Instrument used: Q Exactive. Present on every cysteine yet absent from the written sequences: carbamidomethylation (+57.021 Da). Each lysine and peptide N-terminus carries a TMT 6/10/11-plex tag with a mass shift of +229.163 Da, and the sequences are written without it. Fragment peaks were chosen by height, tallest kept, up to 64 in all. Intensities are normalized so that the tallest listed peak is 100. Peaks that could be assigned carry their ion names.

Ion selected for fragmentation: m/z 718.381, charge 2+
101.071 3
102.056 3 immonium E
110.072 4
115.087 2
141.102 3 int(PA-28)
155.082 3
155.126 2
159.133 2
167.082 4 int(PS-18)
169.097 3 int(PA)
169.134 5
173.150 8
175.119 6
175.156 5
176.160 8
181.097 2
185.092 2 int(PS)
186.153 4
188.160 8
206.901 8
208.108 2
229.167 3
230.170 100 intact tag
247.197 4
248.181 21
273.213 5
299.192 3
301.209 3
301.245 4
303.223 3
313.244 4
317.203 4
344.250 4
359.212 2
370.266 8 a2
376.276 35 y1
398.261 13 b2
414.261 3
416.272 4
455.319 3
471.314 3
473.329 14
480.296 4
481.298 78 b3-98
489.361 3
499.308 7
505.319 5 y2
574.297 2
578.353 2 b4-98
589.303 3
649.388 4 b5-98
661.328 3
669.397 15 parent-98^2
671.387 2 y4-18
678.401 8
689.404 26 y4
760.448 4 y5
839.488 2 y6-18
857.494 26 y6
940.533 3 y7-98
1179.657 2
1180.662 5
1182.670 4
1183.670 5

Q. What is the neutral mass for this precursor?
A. 1434.747 Da = 2 × (m/z − 1.00728).

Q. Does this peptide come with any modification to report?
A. Yes. Present: phosphorylation on T3.

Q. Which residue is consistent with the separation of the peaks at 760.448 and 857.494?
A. Gap 97.046: proline (P), residue mass 97.053.

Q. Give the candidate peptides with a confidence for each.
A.
1. PAT[Phospho]PAPSEK - secure, 99%

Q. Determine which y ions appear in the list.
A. y1, y2, y4, y5 and y6.

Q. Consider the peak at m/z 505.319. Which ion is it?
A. The signal at m/z 505.319 corresponds to y2, namely the last 2 residues (EK), charge 1+.

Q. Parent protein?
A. Chromodomain-helicase-DNA-binding protein 3 (CHD3, Q12873), residues 1555 to 1563.

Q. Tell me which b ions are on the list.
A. b2.